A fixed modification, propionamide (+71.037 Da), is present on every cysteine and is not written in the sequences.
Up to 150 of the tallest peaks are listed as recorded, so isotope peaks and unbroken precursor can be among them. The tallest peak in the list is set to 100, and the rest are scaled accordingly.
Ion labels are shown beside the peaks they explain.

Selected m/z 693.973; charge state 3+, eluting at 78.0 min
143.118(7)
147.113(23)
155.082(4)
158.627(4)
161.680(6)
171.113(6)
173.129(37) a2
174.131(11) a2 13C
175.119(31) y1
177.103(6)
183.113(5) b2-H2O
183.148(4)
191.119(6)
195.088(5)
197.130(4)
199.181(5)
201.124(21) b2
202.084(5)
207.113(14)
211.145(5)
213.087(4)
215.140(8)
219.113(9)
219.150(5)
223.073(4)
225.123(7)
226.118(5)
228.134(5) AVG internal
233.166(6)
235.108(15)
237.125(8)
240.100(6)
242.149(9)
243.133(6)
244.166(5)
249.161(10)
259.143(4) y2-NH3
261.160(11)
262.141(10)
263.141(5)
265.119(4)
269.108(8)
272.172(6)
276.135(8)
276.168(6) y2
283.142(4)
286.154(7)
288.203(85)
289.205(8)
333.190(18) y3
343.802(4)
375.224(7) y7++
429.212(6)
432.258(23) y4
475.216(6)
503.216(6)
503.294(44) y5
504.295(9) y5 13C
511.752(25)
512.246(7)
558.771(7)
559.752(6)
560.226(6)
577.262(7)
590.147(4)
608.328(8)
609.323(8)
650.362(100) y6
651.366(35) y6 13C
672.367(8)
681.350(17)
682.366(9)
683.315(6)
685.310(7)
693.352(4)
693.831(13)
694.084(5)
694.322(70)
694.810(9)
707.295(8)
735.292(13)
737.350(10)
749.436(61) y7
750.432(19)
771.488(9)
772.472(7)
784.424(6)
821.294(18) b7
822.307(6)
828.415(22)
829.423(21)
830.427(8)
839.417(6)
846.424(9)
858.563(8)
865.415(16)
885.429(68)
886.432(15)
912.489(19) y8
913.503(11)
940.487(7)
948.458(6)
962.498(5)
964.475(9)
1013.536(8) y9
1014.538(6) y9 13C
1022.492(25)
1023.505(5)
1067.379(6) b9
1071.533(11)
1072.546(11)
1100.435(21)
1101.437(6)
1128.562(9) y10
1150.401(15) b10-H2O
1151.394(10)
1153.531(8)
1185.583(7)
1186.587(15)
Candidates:
  VTM(ox)NDEDMDTYVFAVGTR (0.75)
  VTMNDEDM(ox)DTYVFAVGTR (0.25)
The peaks do not settle the modification site.
From protein: PAT complex subunit CCDC47 (CCDC47, Q96A33) | Taxon: Homo sapiens

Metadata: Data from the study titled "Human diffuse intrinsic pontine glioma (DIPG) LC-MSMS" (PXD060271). Organism: Homo sapiens. Peptides were produced with trypsin as the protease. Spectra were acquired by HCD fragmentation; the instrument was Q Exactive HF.